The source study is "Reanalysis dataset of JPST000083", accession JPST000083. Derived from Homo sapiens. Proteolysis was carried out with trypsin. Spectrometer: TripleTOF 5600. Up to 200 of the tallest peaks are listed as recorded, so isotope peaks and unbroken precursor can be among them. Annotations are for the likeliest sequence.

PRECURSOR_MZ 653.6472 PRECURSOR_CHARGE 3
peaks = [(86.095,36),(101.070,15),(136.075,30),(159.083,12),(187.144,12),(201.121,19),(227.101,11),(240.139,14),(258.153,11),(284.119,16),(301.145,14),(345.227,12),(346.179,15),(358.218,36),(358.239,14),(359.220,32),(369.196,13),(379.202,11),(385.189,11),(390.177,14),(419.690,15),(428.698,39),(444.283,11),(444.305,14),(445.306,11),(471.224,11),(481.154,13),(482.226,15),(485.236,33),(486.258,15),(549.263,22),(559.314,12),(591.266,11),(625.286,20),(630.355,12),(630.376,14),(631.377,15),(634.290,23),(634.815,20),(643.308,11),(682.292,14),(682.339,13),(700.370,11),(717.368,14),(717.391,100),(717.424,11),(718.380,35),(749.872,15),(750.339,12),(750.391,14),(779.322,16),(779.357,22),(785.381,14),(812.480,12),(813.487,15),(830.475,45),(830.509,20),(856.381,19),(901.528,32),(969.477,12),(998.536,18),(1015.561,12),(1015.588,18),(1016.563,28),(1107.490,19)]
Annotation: 482.226: y(3) | 682.292: y(5) | 779.357: y(6) | 390.177: y(6)(2+) | 1107.490: y(10) | 682.339: b(7) | 379.202: b(4)-H2O | 86.095: imm L/I
Top candidate: ADLPEGVAVSGPSPAEFC[+57.0215]R
Reliability: 90%
Modified residues: carbamidomethylation on C18 | Chemical formula: C84H131N23O29S | Calculated monoisotopic mass: 1957.9204 Da | Precursor mass error: -0.3 ppm | Cleavages seen: 5 of 18 | From protein: Mitochondrial Rho GTPase 2 (RHOT2, Q8IXI1) | Species: Homo sapiens | Measured neutral mass: 1957.920 Da | Stretches of unproven order: A1-V7, A8-V9, S10-S13, A15-E16, F17-R19